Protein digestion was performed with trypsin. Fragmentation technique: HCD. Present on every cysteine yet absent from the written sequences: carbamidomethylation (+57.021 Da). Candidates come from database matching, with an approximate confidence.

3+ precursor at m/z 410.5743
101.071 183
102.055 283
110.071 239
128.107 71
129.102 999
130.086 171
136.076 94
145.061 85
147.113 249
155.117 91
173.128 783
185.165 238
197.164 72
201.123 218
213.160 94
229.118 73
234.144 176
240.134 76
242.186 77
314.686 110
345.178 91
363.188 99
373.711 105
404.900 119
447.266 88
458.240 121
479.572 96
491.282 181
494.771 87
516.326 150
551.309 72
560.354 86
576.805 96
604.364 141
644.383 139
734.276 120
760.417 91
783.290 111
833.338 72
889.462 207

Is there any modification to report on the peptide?
No, none to report.

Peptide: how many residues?
The peptide has 10 residues.

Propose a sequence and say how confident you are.
KLVEDQEKLK (confidence 0.99)

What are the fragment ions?
129.10 = y1-H2O | 102.06 = imm(E) | 147.11 = y1 | 889.46 = y7 | 101.07 = imm(Q) | 130.09 = y1-NH3 | 404.90 = prec-NH3^3 | 314.69 = y5-NH3^2 | 760.42 = y6 | 494.77 = y8^2 | 242.19 = b2 | 551.31 = y9^2

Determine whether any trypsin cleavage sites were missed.
2, on the C-terminal side of K1 and K8.

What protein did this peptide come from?
B-cell receptor-associated protein 29 (BCAP29, Q9UHQ4), residues 179 to 188.